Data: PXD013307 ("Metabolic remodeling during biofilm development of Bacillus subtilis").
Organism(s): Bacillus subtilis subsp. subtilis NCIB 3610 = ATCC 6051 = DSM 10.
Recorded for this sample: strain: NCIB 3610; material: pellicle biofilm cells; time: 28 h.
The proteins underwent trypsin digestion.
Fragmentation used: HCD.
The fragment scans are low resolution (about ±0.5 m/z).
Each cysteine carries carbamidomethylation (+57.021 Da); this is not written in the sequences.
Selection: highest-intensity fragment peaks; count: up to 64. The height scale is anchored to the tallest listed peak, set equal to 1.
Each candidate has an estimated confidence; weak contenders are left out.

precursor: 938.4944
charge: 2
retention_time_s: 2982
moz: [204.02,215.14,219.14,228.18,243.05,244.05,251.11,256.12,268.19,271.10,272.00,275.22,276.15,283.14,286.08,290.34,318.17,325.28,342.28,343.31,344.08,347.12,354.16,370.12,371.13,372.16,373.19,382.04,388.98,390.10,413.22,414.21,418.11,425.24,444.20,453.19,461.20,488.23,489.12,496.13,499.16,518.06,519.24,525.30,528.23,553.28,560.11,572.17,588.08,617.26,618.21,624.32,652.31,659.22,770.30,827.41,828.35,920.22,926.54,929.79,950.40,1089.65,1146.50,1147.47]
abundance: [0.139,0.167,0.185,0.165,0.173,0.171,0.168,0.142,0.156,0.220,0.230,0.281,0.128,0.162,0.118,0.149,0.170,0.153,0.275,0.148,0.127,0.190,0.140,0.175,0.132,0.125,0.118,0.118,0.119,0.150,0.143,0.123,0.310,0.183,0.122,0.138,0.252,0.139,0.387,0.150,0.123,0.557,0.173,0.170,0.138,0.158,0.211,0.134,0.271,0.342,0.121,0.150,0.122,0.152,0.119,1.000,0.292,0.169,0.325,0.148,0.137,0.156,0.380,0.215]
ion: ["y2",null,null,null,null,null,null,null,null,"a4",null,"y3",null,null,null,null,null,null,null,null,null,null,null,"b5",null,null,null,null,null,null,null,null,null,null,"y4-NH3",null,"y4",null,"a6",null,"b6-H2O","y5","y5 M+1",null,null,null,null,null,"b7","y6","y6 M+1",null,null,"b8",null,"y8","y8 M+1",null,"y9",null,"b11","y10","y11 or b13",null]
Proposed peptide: VAAGAM[+15.9949]AAAGYVPIVGWAGK, 0.99
Modified residues: oxidation on M6 | Error: +1.6 ppm | Matched intensity: 44% | Cleavages seen: 11 of 19 | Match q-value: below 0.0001 | From protein: Phage integrase (zpaO, S5DPV4) | Organism: Bacillus subtilis | Neutral mass: 1874.974 Da